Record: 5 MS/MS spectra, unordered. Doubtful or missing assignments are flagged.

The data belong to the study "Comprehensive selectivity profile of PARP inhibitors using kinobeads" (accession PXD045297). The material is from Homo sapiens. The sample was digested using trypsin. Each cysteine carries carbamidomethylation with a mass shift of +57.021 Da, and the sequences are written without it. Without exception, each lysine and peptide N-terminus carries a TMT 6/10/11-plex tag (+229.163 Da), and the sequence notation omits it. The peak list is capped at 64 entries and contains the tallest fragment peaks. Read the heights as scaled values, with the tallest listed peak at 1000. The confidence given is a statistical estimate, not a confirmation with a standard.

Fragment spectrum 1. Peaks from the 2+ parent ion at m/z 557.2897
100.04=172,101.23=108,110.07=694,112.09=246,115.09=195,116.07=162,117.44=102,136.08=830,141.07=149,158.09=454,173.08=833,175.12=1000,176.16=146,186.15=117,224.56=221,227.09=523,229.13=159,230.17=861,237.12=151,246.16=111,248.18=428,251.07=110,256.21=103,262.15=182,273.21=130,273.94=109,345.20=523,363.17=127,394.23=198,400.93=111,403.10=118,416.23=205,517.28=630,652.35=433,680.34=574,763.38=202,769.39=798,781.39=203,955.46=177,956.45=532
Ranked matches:
#1 DATYTSAR 95%
Source protein: DNA replication licensing factor MCM7 (MCM7, P33993)
Assignments:
* 112.09 = imm. R-NH3
* 136.08 = imm. Y
* 158.09 = y1-NH3
* 175.12 = y1
* 229.13 = y2-NH3
* 230.17 = intact tag
* 246.16 = y2
* 345.20 = b1
* 416.23 = b2
* 517.28 = b3
* 652.35 = a4
* 680.34 = b4
* 763.38 = b5-H2O
* 769.39 = y7
* 781.39 = b5

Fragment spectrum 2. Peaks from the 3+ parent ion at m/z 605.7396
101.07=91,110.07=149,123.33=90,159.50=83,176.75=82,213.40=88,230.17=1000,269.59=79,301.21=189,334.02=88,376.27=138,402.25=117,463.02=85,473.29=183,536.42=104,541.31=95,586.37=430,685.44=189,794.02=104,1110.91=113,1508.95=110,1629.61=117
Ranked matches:
#1 ATALVVQAVKK 95%
Source protein: Serine/threonine-protein kinase ULK3 (ULK3, Q6PHR2)
Assignments:
* 101.07 = imm. Q
* 230.17 = intact tag
* 301.21 = b1
* 376.27 = y1
* 402.25 = b2
* 473.29 = b3
* 586.37 = b4
* 685.44 = b5

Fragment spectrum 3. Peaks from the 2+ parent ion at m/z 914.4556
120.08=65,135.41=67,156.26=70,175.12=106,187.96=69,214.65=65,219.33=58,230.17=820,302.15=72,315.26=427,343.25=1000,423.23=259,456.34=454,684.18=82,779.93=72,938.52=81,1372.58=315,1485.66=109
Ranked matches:
#1 IIPGFMCQGGDFTR 75%
Assignments:
* 120.08 = imm. F
* 175.12 = y1
* 230.17 = intact tag
* 302.15 = PGF internal
* 315.26 = a1
* 343.25 = b1
* 423.23 = y3
* 456.34 = b2
* 1372.58 = y12
* 1485.66 = y13

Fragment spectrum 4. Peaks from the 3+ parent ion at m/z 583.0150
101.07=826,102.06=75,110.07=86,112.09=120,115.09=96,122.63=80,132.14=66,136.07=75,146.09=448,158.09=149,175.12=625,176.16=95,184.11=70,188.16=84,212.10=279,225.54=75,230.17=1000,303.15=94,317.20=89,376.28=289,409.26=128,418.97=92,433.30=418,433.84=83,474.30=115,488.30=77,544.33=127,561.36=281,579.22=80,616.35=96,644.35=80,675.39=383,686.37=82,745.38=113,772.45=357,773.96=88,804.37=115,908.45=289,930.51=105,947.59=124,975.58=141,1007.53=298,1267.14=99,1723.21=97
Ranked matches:
#1 KTEGTPNQGK 95%
Source protein: Ribosome-binding protein 1 (RRBP1, Q9P2E9)
Assignments:
* 101.07 = imm. Q
* 102.06 = imm. E
* 230.17 = intact tag
* 376.28 = y1
* 409.26 = b3(2+)
* 433.30 = y2
* 488.30 = b5(2+)
* 544.33 = y3-NH3
* 561.36 = y3
* 675.39 = y4
* 686.37 = b9(2+)
* 772.45 = y5
* 930.51 = y7
* 947.59 = a5
* 975.58 = b5

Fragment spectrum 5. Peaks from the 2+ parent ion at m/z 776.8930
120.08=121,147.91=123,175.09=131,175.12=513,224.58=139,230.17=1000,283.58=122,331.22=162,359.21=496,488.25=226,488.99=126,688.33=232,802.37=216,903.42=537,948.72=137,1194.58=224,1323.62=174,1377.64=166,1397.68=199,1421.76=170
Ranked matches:
#1 EEAENTLQSFR 90%
Source protein: Vimentin (VIM, P08670)
Assignments:
* 120.08 = imm. F
* 175.12 = y1
* 230.17 = intact tag
* 331.22 = a1
* 359.21 = b1
* 488.25 = b2
* 688.33 = b4
* 802.37 = b5
* 903.42 = b6
* 1194.58 = y10